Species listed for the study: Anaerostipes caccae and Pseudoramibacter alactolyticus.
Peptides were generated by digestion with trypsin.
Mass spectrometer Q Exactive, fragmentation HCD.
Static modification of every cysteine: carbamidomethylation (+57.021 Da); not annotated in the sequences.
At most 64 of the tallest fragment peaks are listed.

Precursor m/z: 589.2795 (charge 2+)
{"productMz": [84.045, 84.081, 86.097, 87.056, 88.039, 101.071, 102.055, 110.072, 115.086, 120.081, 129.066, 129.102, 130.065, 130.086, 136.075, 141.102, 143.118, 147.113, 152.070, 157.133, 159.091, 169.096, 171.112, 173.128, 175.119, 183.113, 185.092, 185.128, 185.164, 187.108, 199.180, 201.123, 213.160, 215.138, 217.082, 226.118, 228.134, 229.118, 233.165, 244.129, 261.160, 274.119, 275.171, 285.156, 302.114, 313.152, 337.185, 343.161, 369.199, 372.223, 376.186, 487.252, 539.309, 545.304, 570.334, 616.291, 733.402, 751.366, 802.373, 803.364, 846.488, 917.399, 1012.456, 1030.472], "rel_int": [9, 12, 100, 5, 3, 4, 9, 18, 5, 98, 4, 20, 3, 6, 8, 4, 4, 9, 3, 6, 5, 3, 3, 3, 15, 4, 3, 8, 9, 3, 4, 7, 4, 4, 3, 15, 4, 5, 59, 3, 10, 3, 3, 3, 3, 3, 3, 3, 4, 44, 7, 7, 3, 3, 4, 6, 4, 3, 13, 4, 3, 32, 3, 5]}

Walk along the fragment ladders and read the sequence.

For the precursor at m/z 589.2795 in charge state 2+, the neutral mass is 1176.544 Da.

y ladder as read from the C-terminus, with water plus a proton (19.018) as the base:
y1 147.113: +128.095 = K
y2 275.171: +128.058 = Q
y3 372.223: +97.052 = P
y4 487.252: +115.029 = D
y5 616.291: +129.039 = E
y6 802.373: +186.082 = W
y7 917.399: +115.026 = D
Spacing between the final y ion and MH+: 260.15 = a gap consistent with F + L/I

b ladder, starting at 1.007 for a proton, read from the N-terminus:
b2 261.160: +260.153 = a gap consistent with F + L/I
b3 376.186: +115.026 = D

What the steps support is (260.153 Da)DWEDPQK; they leave the rest open.

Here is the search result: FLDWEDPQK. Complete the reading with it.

260.153 = FL (calculated 260.152)
The peptide's calculated mass is 1176.545 Da.

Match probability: 0.99
Peak assignments:
y1	147.113
y2	275.171
y3	372.223
y4	487.252
y4++	244.129
y5	616.291
y6	802.373
y7	917.399
b2	261.160
b3	376.186
y1-H2O	129.102
y1-NH3	130.086
a2	233.165
int(LD-CO)	201.123
int(PQ)	226.118
int(LD)	229.118
int(DW-CO)	274.119
int(DW)	302.114
immonium E-H2O	84.045
immonium K-NH3	84.081
immonium L/I	86.097
immonium D	88.039
immonium Q	101.071
immonium E	102.055
immonium F	120.081
immonium W	159.091